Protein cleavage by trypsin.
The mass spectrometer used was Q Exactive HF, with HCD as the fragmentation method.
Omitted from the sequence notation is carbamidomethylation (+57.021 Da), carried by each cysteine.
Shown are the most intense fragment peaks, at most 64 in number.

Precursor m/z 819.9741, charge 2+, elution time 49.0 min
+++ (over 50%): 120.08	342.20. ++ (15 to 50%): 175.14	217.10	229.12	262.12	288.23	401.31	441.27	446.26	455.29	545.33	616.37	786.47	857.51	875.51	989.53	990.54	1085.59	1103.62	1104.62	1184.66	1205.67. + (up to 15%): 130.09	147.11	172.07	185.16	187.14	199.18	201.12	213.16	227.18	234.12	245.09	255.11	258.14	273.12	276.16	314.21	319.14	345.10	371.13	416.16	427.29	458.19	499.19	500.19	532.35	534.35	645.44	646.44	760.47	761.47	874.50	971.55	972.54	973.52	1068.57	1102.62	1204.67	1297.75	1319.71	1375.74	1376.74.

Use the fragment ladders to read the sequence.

In neutral form, the 2+ precursor at m/z 819.9741 has a mass of 1637.934 Da.

y ladder, starting at 19.018 for water plus a proton, read from the C-terminus:
y1 147.11: +128.09 = K
y2 276.16: +129.05 = E
y4 446.26: +170.10 = possibly A + V, or G + L/I (order not shown)
y5 545.33: +99.07 = V
y6 616.37: +71.04 = A
y8 786.47: +170.10 = possibly A + V, or G + L/I (order not shown)
y9 857.51: +71.04 = A
y10 971.55: +114.04 = N
y11 1085.59: +114.04 = N
y12 1184.66: +99.07 = V
y13 1297.75: +113.09 = L/I
Going from the last y ion to the whole peptide (MH+): 341.19 = an unresolved gap

b ions: N-terminus first, starting mass one proton (1.007):
b2 229.12: +228.11 = possibly D + L/I, or E + V, or M + P (order not shown)
b3 342.20: +113.08 = L/I
b4 455.29: +113.09 = L/I

Putting the steps together: [gap 228.11]LLVNNA[gap 170.10]AV[gap 170.10]EK. This is not a full sequence. L stands for leucine or isoleucine, which have the same mass.

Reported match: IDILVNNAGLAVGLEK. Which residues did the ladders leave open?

228.11 Da is ID, whose residues add up to 228.111.
170.10 Da is GL, whose residues add up to 170.106.
170.10 Da is GL, whose residues add up to 170.106.
Calculated mass 1637.935 Da; observed 1637.934 Da.

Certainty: 0.99
Interpreted peaks: {"342.20": "b3", "1085.59": "y11", "229.12": "b2", "446.26": "y4", "1184.66": "y12", "786.47": "y8", "616.37": "y6", "545.33": "y5", "441.27": "int DILV", "857.51": "y9", "455.29": "b4", "971.55": "y10", "201.12": "a2", "1297.75": "y13", "130.09": "y1-NH3", "276.16": "y2", "314.21": "a3", "1068.57": "y11-NH3", "427.29": "a4", "147.11": "y1", "258.14": "y2-H2O"}